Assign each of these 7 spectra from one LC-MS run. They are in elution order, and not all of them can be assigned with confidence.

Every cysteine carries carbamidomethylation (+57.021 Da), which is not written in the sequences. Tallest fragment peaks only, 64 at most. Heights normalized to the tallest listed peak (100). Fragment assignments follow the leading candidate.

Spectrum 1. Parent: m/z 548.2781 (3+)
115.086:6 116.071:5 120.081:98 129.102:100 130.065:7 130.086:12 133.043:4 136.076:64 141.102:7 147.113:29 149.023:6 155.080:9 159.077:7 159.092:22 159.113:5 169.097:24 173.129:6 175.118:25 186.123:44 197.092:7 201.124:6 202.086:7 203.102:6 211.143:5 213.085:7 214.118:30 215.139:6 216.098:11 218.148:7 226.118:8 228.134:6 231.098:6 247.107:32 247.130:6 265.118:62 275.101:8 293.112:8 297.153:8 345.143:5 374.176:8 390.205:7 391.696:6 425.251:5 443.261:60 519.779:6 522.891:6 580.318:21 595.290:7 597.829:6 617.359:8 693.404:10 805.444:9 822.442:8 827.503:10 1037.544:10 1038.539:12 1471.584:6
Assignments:
  129.10 y1-H2O
  136.08 imm Y
  265.12 a2
  443.26 y5
  147.11 y1
  580.32 y6
  130.09 y1-NH3
  1038.54 y10 isotope
  693.40 y7
  1037.54 y10
  297.15 int(PGAA)
  293.11 b2
  822.44 y8
  275.10 b2-H2O
  226.12 int(PGA)
  218.15 y2
  201.12 y2-NH3
ID: EYVNVSQELHPGAAK via the M+1 peak, 0.90

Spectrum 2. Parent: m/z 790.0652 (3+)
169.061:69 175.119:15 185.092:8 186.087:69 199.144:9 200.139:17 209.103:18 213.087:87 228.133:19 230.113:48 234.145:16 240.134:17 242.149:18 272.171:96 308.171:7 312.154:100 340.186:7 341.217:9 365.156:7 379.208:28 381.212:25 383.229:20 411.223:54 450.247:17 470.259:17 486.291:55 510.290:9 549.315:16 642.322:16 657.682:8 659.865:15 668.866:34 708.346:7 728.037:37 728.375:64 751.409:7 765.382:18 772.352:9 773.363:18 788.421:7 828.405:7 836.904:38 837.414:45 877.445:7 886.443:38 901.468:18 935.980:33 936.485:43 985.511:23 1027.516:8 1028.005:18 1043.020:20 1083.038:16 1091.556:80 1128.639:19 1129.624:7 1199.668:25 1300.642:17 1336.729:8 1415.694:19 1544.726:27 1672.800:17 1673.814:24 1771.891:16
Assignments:
  312.15 int(PDV)
  1091.56 y18 2+
  169.06 b2-NH3
  186.09 b2
  728.38 y18 3+ isotope
  411.22 int(PDVV)
  936.49 b16 2+
  836.90 y13 2+
  886.44 y14 2+
  728.04 y18 3+
  935.98 y15 2+
  1544.73 y12
  381.21 y3
  1673.81 y13 isotope
  985.51 y16 2+
  1043.02 y17 2+
  1415.69 y11
  1672.80 y13
  1300.64 y10
  1771.89 y14
  234.15 y2
  642.32 y10-NH3 2+
  1083.04 y18-NH3 2+
  510.29 int(PDVVV)
  828.41 y13-NH3 2+
  708.35 y11 2+
  877.45 y14-H2O 2+
  751.41 y6
ID: GQPDVVVKEDEEYKRVDFSK via the M+1 peak, 0.90

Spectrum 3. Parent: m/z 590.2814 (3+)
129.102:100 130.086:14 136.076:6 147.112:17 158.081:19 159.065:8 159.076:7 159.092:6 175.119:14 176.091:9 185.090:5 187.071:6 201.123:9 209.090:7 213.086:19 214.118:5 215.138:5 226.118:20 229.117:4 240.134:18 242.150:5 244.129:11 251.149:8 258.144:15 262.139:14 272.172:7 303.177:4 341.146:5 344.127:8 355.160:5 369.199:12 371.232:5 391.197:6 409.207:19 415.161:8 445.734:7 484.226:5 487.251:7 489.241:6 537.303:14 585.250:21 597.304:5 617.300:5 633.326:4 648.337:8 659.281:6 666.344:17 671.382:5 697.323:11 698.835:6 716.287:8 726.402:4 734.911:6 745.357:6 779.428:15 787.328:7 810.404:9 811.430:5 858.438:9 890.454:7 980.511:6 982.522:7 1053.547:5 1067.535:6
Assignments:
  129.10 y1-H2O
  409.21 y3
  666.34 y5
  147.11 y1
  779.43 y6
  130.09 y1-NH3
  537.30 y4
  262.14 y2
  244.13 y2-H2O
  648.34 y5-H2O
  445.73 y7-H2O 2+
  890.45 y7-H2O
  659.28 b6
  391.20 y3-H2O
ID: (carb)-MSDKPGMAEIEKFDK, 0.90

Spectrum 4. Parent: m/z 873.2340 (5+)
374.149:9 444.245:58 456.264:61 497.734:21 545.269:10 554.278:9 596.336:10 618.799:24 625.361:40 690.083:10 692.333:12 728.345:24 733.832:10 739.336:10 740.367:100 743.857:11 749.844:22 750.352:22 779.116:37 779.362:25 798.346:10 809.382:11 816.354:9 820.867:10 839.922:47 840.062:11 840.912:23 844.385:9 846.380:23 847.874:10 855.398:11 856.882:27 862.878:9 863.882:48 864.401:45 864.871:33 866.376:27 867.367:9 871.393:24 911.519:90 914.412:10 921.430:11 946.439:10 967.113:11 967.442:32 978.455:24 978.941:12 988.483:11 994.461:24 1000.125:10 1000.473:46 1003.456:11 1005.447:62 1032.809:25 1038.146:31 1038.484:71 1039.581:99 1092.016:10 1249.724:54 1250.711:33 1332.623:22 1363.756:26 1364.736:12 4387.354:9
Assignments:
  1039.58 y10
  911.52 y8
  1038.48 b26 3+ isotope
  456.26 y8 2+
  444.25 y4
  1249.72 y12
  625.36 y12 2+
  967.44 b24 3+ isotope
  1038.15 b26 3+
  866.38 b7
  1363.76 y13
  978.46 b16 2+
  871.39 b14 2+
  728.35 b18 3+
  994.46 b8
  618.80 b10 2+
  750.35 b12 2+ isotope
  749.84 b12 2+
  497.73 b8 2+
  692.33 b11 2+
  967.11 b24 3+
  1092.02 b18 2+
  798.35 b13-NH3 2+
  545.27 b9-H2O 2+
  1000.13 b25 3+
  374.15 int(NCV)
  554.28 b9 2+
  862.88 b14-NH3 2+
ID: KNNHQEDKIEFDNEVDKVKQDANCVNPLGAPEKLPEAK via the M+1 peak, 0.90

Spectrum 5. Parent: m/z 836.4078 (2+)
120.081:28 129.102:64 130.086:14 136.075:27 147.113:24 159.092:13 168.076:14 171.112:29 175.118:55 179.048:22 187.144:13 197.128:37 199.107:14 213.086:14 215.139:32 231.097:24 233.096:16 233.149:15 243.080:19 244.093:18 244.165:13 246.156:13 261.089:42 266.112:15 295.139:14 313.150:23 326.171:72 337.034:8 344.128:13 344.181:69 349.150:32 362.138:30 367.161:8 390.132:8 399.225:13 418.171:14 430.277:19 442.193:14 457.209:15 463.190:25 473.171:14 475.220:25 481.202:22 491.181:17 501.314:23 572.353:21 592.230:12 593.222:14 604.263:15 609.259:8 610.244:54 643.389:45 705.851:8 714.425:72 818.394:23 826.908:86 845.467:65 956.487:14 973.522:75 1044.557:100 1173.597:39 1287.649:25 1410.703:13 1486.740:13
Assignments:
  1044.56 y11
  973.52 y10
  714.43 y8
  845.47 y9
  175.12 y1
  610.24 b6-H2O
  643.39 y7
  1173.60 y12
  1287.65 y13
  313.15 int(PTN)
  501.31 y5
  481.20 b5-H2O
  572.35 y6
  430.28 y4
  266.11 b3-H2O
  295.14 int(PTN-H2O)
  442.19 int(PTNE)
  956.49 y10-NH3
  246.16 y2
  367.16 b4-H2O
ID: Q(deam)GPTNEAQMAAAAALAR, 0.70; alternatively QGPTNEAQMAAAAALAR via the M+1 peak, 0.25

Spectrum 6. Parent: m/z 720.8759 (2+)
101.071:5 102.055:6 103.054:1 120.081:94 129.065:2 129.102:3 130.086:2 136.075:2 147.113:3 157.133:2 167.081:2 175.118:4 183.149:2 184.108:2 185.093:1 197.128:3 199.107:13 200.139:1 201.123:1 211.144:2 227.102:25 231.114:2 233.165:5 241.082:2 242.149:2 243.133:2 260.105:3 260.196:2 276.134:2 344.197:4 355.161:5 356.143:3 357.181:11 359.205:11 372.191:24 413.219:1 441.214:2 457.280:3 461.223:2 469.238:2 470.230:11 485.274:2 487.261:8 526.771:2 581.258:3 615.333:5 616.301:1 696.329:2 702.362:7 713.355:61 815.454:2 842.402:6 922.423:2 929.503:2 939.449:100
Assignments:
  939.45 y8
  120.08 imm F
  713.36 y6
  227.10 int(PE)
  372.19 b3-NH3
  199.11 int(PE-CO)
  357.18 y6 2+
  359.21 y3
  470.23 y8 2+
  487.26 y4
  842.40 y7
  102.06 imm E
  355.16 int(PEQ)
  101.07 a1
  175.12 y1
  356.14 int(EPE)
  581.26 int(PEPEQ)
  696.33 y6-NH3
  485.27 b4-NH3
  922.42 y8-NH3
  242.15 b2
  526.77 y9 2+
  211.14 int(LP)
  461.22 y8-H2O 2+
  167.08 int(PS-H2O)
  183.15 int(LP-CO)
  616.30 y5
  185.09 int(PS)
ID: QIFLPEPEQPSR, 0.99

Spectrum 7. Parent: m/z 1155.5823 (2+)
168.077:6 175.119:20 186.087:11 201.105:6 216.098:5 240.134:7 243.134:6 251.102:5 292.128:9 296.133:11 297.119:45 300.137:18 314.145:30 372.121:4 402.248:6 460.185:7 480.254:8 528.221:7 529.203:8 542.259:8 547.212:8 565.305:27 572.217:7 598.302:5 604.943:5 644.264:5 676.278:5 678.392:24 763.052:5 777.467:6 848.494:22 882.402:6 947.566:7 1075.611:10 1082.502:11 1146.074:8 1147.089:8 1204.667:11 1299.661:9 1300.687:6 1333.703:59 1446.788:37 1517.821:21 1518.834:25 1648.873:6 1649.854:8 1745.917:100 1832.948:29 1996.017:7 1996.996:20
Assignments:
  1745.92 y16
  1333.70 y12
  297.12 b3-NH3
  1446.79 y13
  314.15 b3
  1832.95 y17
  565.31 y5
  1518.83 y14 isotope
  678.39 y6
  848.49 y8
  1517.82 y14
  175.12 y1
  300.14 int(PMA)
  1204.67 y11
  186.09 b2
  296.13 b3-H2O
  1075.61 y10
  292.13 int(QY)
  1146.07 precursor-H2O 2+
  542.26 int(PMAIE)
  547.21 b5-NH3
  460.19 b4-NH3
  1996.02 y18
  947.57 y9
  1648.87 y15
  777.47 y7
  402.25 y4
  243.13 int(IE)
  168.08 b2-H2O
  644.26 b6-NH3
  251.10 int(YS)
ID: QGQYSPMAIEEQVAVIYAGVR via the M+1 peak, 0.90

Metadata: Species of origin: Homo sapiens. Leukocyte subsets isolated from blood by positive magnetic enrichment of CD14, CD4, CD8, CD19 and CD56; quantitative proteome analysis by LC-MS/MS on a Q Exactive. Sample details: clinical group: rheumatoid arthritis; material: CD4+ T cells; treatment: tocilizumab; time: 4 months; method: LC-MS/MS Q Exactive. Proteins were digested with trypsin. Ions fragmented via HCD.